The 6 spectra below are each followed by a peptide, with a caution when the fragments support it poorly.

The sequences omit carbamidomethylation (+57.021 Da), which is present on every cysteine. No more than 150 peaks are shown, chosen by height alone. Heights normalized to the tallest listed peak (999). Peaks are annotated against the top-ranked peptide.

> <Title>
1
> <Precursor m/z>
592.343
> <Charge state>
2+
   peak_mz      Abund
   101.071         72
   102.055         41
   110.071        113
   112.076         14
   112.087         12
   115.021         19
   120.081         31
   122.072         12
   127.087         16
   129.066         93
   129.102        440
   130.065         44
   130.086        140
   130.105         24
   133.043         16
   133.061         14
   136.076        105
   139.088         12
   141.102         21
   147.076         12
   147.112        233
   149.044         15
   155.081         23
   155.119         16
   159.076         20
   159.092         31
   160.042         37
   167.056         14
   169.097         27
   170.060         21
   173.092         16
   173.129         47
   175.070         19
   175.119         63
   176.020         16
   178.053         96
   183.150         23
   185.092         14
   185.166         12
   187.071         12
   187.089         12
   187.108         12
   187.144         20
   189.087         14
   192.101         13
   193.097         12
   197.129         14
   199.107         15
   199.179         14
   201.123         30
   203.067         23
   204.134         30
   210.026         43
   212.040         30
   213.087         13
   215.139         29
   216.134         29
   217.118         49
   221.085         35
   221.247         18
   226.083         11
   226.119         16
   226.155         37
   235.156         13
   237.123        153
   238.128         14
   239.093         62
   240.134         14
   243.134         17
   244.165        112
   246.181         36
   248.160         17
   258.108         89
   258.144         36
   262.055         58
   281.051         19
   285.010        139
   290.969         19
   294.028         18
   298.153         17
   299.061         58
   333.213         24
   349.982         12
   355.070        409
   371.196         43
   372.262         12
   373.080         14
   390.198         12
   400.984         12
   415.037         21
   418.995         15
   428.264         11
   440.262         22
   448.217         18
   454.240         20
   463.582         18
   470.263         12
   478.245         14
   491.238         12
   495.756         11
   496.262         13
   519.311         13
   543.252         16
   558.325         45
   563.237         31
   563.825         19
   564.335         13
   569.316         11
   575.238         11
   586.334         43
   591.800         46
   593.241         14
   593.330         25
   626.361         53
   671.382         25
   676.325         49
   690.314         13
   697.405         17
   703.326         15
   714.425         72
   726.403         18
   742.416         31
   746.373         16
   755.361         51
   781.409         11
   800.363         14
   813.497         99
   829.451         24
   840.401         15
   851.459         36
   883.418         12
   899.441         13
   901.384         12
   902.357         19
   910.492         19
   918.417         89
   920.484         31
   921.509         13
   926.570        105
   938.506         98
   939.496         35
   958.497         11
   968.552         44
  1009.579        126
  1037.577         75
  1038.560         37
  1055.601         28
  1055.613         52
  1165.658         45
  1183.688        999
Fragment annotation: 101.071 a2, 102.055 E immonium, 112.087 R-NH3 immonium, 129.066 b2, 129.102 y1-H2O, 130.086 y1-NH3, 130.105 y1-H2O iso1, 147.112 y1, 226.119 int. PGA, 240.134 int. ASV-H2O, 246.181 y2, 258.108 b3, 258.144 int. ASV, 333.213 y3, 371.196 b4, 470.263 b5, 519.311 y10-H2O++, 558.325 y6, 563.825 y11++, 626.361 b6, 697.405 y7-NH3, 714.425 y7, 813.497 y8, 920.484 b10-H2O, 926.570 y9, 938.506 b10, 1009.579 a11, 1037.577 b11, 1055.613 y10
Candidate sequences:
1. GAELVRPGASVK, firm
Elemental formula: C51H90N16O16
Matched intensity: 31%

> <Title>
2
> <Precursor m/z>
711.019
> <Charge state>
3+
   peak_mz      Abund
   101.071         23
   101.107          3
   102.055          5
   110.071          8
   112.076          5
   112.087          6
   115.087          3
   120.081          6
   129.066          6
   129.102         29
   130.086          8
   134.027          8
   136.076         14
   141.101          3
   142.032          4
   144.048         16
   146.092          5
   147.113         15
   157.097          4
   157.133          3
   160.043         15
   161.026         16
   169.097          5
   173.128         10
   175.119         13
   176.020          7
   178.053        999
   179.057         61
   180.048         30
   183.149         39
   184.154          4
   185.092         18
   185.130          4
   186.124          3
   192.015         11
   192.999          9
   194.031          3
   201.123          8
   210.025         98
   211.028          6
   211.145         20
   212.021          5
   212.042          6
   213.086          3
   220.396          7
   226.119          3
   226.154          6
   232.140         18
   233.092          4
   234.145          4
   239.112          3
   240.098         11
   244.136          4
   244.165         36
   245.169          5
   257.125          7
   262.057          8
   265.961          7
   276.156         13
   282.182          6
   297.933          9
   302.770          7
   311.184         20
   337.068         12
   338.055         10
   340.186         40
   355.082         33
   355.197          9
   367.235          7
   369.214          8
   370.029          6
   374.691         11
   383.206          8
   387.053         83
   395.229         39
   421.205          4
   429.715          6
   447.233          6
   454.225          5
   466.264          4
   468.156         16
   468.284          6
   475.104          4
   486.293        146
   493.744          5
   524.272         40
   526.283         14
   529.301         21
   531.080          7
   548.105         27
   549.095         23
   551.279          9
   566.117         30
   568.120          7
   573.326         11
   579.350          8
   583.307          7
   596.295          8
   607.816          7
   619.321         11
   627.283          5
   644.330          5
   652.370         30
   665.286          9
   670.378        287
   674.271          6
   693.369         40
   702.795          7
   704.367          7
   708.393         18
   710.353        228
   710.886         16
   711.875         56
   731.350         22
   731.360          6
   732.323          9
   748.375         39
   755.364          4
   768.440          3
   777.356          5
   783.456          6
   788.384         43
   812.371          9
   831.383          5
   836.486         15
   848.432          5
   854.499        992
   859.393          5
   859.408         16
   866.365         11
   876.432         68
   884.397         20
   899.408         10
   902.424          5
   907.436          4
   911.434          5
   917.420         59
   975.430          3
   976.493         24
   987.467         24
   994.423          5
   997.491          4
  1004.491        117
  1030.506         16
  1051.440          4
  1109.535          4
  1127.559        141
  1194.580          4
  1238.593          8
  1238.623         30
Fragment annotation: 101.071 Q immonium, 101.107 K immonium, 102.055 E immonium, 112.087 R-NH3 immonium, 129.102 y1-H2O, 130.086 y1-NH3, 147.113 y1, 226.154 y2-H2O, 244.165 y2, 245.169 y2 iso1, 311.184 b3, 355.197 y3-H2O, 374.691 b7++, 429.715 b8-H2O++, 493.744 b9-H2O++, 529.301 y5, 551.279 b10++, 607.816 b11++, 644.330 y6, 731.350 y7, 748.375 b7, 788.384 y8, 848.432 a8, 859.408 b8-NH3, 876.432 b8, 899.408 y9-H2O, 902.424 y17-NH3++, 917.420 y9, 976.493 a9, 987.467 b9-NH3, 1004.491 b9, 1030.506 y10, 1127.559 y11, 1238.593 y12-NH3
Candidate sequences:
1. GPRPPNQ[Deamidated]QQPIEGSDGVEPK, tentative
2. GPRPPN[Deamidated]QQQPIEGSDGVEPK, tentative
Too few site-determining ions to place the modification firmly.

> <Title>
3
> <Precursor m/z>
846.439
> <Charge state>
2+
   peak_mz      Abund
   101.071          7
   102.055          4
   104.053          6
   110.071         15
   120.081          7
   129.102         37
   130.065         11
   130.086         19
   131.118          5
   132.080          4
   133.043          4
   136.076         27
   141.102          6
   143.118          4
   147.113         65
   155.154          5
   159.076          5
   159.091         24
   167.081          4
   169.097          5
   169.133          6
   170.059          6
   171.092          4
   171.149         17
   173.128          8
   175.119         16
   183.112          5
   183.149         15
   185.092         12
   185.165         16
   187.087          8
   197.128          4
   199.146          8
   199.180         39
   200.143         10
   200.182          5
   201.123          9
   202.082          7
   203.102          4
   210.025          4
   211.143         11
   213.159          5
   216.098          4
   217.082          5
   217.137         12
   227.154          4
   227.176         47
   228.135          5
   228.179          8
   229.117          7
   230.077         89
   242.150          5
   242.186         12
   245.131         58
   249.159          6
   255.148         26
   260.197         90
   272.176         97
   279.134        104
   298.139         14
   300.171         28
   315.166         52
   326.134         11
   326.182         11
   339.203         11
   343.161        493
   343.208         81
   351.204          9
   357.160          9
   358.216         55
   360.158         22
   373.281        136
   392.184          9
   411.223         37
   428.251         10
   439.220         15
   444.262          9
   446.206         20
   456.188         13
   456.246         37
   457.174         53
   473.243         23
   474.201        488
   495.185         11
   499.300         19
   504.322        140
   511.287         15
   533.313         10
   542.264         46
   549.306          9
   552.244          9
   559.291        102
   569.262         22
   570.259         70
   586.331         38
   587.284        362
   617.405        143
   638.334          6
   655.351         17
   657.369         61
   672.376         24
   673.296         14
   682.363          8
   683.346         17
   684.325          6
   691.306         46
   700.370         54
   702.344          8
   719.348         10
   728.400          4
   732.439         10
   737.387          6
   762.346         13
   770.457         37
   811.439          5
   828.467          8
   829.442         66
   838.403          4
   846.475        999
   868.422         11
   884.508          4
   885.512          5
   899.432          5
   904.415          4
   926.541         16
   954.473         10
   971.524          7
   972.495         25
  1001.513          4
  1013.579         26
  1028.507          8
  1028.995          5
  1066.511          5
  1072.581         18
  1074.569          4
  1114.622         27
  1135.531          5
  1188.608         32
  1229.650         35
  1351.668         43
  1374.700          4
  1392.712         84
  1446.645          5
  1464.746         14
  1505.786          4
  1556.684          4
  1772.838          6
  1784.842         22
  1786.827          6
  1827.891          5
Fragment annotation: 136.076 Y immonium, 159.091 W immonium, 175.119 y1, 272.176 a2, 300.171 b2, 326.182 y3-NH3, 343.208 y3, 499.300 y5, 549.306 y11-NH3++, 586.331 y6, 657.369 y7, 770.457 y8, 904.415 b7-H2O, 926.541 y9, 1013.579 y10, 1114.622 y11, 1229.650 y12, 1374.700 y13-H2O, 1392.712 y13, 1505.786 y14
Candidate sequences:
1. WIYDTSK[Formyl]LASGVPAR, tentative

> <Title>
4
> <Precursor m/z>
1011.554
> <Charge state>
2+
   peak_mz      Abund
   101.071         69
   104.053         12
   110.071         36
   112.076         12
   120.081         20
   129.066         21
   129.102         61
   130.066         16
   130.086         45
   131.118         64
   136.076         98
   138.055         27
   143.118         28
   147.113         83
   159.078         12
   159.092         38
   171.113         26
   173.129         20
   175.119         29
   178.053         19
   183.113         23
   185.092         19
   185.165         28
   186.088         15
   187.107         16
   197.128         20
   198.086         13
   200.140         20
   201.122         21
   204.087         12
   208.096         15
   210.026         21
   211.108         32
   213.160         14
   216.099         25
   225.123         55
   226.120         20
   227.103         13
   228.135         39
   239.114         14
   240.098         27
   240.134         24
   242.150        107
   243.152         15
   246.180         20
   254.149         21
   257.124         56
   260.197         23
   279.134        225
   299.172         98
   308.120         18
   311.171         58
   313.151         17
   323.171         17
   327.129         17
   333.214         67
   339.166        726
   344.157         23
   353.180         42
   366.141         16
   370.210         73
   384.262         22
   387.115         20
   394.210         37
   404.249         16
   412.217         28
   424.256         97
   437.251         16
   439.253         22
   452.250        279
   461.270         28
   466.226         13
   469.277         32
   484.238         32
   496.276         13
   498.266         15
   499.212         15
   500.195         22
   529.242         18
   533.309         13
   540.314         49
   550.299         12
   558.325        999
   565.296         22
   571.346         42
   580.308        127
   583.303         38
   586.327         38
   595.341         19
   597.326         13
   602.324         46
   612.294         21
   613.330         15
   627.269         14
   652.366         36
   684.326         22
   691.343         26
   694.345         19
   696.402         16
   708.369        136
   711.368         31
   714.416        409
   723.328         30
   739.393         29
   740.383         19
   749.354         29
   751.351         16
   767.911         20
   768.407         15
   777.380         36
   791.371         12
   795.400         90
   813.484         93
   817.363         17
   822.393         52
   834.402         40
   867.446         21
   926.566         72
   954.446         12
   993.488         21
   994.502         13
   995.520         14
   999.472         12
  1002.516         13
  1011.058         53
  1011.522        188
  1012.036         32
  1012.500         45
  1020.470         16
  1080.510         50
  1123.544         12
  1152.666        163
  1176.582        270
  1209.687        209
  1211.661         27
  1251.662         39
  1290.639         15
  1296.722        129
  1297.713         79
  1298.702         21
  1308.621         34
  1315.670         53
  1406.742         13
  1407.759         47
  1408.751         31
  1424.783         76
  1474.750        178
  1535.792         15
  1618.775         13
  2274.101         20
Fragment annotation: 101.071 Q immonium, 129.066 int. GA, 129.102 y1-H2O, 130.086 y1-NH3, 147.113 y1, 159.078 int. AS, 185.165 int. LV-CO, 187.107 int. SV, 198.086 int. QS-H2O, 200.140 int. VQ-CO, 201.122 a2, 211.108 b2-H2O, 213.160 int. LV, 216.099 int. QS, 226.120 int. PGA, 227.103 int. PE, 228.135 int. VQ, 242.150 int. QL, 243.152 int. QL iso1, 246.180 y2, 254.149 int. K[Formyl]P, 257.124 int. QQ, 311.171 int. K[Formyl]PG, 313.151 int. PGAS, 333.214 y3, 339.166 b3-H2O, 344.157 int. QQS, 370.210 int. QLQ, 404.249 y4, 412.217 int. PGASV, 439.253 int. PELV, 452.250 b4-H2O, 461.270 y5, 469.277 int. VQLQ, 498.266 int. QLQQ, 540.314 y6-H2O, 558.325 y6, 580.308 b5-H2O, 595.341 int. PELVK[Formyl], 696.402 y7-H2O, 708.369 b6-H2O, 714.416 y7, 767.911 y15-H2O++, 768.407 y15-H2O++ iso1, 795.400 b7-H2O, 813.484 y8, 926.566 y9, 1152.666 y11, 1209.687 y12, 1296.722 y13, 1407.759 y14-NH3, 1408.751 y14-NH3 iso1, 1424.783 y14, 1535.792 y15-NH3
Candidate sequences:
1. EVQLQQSGPELVK[Formyl]PGASVK, good
Elemental formula: C88H148N24O30
Matched intensity: 59%

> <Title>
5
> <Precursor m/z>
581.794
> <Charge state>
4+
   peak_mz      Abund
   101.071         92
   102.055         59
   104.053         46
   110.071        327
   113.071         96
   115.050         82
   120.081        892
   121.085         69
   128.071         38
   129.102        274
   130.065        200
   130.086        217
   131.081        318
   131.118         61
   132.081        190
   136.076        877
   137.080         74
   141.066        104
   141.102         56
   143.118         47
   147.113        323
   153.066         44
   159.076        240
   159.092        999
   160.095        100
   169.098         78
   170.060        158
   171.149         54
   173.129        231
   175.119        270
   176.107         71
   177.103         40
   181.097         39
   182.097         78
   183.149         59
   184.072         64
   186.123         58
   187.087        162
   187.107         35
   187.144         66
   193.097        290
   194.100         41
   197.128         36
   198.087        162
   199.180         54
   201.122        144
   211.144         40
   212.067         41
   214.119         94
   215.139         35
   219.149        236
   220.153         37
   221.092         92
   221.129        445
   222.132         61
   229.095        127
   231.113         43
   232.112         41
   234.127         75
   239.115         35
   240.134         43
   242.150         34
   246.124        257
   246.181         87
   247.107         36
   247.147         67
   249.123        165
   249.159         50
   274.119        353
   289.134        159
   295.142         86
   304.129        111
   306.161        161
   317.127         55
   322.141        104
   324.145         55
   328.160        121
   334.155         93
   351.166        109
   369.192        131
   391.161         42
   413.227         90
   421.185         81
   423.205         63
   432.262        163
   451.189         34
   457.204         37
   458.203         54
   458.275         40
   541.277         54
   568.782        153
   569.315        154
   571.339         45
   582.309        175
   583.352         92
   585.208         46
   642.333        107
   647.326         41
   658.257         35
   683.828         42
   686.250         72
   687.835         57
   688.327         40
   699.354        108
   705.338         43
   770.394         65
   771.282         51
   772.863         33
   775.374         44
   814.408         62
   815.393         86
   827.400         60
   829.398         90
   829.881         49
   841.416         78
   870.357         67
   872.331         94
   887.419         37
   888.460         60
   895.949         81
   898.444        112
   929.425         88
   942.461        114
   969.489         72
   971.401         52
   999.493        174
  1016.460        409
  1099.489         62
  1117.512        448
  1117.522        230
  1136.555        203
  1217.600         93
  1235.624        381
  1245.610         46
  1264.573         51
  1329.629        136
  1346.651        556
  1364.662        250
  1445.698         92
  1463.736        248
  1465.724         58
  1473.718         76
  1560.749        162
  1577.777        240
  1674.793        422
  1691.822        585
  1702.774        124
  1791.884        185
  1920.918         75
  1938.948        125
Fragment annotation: no ion series assigned
Candidate sequences: not identified

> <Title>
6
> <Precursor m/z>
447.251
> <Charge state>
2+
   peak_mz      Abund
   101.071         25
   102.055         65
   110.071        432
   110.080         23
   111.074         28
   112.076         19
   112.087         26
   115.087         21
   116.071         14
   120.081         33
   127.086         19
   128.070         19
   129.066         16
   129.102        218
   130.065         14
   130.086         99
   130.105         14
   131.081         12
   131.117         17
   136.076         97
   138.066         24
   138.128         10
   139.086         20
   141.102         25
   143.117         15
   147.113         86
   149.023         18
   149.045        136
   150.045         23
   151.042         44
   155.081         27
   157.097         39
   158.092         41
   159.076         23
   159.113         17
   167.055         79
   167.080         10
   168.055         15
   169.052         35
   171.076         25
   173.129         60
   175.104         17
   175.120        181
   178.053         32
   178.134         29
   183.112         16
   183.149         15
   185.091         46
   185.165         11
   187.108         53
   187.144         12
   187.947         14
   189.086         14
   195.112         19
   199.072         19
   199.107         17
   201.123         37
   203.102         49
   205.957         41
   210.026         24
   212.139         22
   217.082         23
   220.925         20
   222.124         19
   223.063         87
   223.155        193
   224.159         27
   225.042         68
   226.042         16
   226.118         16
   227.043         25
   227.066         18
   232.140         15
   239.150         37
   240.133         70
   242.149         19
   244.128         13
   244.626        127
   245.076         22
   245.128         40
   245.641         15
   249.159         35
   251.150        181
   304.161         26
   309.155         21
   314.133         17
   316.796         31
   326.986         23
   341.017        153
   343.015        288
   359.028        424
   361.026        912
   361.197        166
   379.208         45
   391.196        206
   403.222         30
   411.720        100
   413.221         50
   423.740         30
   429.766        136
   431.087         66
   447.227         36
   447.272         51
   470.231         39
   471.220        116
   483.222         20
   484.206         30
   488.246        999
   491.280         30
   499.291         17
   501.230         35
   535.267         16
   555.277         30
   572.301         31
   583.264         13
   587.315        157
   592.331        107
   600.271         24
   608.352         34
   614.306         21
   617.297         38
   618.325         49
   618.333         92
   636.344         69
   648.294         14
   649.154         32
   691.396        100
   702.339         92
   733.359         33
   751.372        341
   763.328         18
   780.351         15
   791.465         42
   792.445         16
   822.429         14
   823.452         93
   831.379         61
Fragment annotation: 129.102 y1-H2O, 130.086 y1-NH3, 130.105 y1-H2O iso1, 147.113 y1, 185.091 b2-H2O, 201.123 y2-NH3, 203.102 b2, 403.222 b4, 491.280 y5, 592.331 y6, 691.396 y7, 792.445 y8
Candidate sequences:
1. TTVTVSSAK, tentative

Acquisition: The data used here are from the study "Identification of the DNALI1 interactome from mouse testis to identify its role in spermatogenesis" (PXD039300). Origin (species): Mus musculus. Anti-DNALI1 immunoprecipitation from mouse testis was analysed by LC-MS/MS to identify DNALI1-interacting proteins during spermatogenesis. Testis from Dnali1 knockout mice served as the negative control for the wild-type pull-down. Proteolysis: trypsin. Where isotope peaks gave a fragment's charge, it was converted to its singly charged m/z.